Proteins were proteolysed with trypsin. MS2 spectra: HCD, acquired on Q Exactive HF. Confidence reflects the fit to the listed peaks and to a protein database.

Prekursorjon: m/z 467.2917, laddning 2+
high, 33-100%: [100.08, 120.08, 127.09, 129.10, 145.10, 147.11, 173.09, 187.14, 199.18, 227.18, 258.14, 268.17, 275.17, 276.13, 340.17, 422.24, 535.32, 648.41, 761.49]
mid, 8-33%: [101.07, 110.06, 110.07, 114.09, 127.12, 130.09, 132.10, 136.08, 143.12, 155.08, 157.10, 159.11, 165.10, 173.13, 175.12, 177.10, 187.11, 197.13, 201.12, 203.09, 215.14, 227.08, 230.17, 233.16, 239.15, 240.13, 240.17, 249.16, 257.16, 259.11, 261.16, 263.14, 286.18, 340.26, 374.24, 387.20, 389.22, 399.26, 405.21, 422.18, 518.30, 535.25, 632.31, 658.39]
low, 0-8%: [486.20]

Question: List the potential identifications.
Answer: ATIIIFQK - 99%

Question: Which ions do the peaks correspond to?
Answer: 535.32 -> y(4); 422.24 -> y(3); 145.10 -> a(2); 648.41 -> y(5); 120.08 -> imm F; 173.09 -> b(2); 227.18 -> internal II; 199.18 -> internal II-CO; 268.17 -> y(4)^2; 187.14 -> internal TI-CO; 258.14 -> y(2)-NH3; 129.10 -> y(1)-H2O; 275.17 -> y(2); 761.49 -> y(6); 276.13 -> internal FQ; 147.11 -> y(1); 257.16 -> y(2)-H2O; 101.07 -> imm Q; 215.14 -> internal TI; 155.08 -> b(2)-H2O; 130.09 -> y(1)-NH3; 340.26 -> internal III; 197.13 -> internal TI-H2O; 286.18 -> b(3); 405.21 -> y(3)-NH3; 374.24 -> internal IIF; 518.30 -> y(4)-NH3; 233.16 -> internal IF-CO; 261.16 -> internal IF; 389.22 -> internal IFQ; 399.26 -> b(4)

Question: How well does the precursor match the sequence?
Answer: The expected m/z is 467.2920, making the error -0.7 ppm.